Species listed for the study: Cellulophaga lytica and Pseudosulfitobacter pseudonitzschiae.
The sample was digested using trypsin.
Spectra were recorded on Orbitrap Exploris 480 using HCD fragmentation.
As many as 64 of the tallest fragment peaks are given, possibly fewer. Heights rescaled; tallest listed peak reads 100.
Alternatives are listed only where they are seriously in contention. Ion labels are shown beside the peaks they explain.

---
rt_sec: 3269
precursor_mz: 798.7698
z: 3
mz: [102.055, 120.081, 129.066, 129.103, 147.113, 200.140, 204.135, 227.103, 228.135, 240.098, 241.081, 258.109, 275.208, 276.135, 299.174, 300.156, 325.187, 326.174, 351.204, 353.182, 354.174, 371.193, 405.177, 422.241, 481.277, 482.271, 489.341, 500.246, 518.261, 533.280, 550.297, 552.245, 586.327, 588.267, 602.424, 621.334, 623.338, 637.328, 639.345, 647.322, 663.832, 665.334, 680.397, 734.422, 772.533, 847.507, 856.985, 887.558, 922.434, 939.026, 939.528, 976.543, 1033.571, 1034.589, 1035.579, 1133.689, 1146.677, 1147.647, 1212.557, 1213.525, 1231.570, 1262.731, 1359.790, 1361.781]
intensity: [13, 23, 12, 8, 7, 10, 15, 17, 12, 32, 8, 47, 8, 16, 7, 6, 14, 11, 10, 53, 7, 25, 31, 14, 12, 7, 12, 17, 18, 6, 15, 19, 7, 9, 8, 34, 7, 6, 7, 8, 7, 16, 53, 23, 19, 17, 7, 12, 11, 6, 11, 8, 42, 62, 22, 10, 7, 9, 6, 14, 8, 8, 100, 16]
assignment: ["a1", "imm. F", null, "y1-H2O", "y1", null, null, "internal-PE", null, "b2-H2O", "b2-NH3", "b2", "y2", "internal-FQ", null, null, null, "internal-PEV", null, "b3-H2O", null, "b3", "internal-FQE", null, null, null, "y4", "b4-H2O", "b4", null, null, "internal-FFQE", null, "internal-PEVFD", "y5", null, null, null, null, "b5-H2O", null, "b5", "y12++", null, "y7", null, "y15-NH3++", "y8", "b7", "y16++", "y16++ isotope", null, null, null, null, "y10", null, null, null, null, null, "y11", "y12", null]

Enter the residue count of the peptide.
Number of residues: 20.

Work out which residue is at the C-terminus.
It is lysine (K).

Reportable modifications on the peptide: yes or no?
No, none.

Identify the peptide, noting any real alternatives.
EQLFFQEIPEVFDGLITIKK
ID confidence: very strong